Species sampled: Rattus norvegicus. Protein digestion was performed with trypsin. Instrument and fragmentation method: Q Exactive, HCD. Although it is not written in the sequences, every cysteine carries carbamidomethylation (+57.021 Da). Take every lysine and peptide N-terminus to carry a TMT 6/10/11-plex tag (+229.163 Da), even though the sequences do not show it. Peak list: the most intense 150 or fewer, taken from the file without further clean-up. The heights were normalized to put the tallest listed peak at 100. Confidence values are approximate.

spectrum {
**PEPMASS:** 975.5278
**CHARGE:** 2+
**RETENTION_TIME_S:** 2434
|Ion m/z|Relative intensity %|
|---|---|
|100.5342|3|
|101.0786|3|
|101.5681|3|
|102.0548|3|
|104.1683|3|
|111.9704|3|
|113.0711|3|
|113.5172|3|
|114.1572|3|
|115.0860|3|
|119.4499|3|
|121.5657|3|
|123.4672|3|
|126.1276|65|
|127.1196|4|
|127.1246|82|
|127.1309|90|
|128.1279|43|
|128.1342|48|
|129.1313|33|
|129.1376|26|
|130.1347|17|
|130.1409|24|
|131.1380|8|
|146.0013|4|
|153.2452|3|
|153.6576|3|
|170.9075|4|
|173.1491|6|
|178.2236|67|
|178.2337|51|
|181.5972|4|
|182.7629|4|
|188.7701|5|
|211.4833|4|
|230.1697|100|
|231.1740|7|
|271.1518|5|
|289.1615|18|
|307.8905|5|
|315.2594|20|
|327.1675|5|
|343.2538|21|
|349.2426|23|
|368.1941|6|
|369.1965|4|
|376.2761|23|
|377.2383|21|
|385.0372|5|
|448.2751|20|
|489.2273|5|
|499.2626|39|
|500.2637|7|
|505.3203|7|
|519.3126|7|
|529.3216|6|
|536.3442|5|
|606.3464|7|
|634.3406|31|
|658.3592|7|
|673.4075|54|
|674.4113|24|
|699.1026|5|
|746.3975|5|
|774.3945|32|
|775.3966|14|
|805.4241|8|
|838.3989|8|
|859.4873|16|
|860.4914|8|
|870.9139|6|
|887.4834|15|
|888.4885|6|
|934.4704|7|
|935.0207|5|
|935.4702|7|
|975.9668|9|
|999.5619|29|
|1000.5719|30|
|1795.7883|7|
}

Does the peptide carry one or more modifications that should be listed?
Yes, list oxidation on M5.

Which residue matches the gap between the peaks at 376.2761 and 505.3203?
It works out to 129.0442, which fits glutamate (E) (residue mass 129.0426).

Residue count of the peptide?
14 residues.

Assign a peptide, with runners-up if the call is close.
FAADM[+15.9949]GIPQTPAEK (confidence 99%)

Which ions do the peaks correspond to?
  376.2761 y(1)
  505.3203 y(2)
  673.4075 y(4)
  999.5619 y(7)
  377.2383 b(1)
  448.2751 b(2)
  519.3126 b(3)
  634.3406 b(4)
  838.3989 b(6)
  774.3945 b(6)-CH4SO
  887.4834 b(7)-CH4SO
  349.2426 a(1)
  606.3464 a(4)
  327.1675 internal PQT
  102.0548 immonium E
  230.1697 intact tag
  126.1276 reporter ion
  127.1196 reporter ion
  127.1246 reporter ion
  127.1309 reporter ion
  128.1279 reporter ion
  128.1342 reporter ion
  129.1313 reporter ion
  129.1376 reporter ion
  130.1347 reporter ion
  130.1409 reporter ion
  131.1380 reporter ion
  231.1740 intact tag isotope
  674.4113 y(4) isotope
  775.3966 b(6)-CH4SO isotope
  888.4885 b(7)-CH4SO isotope
  1000.5719 y(7) isotope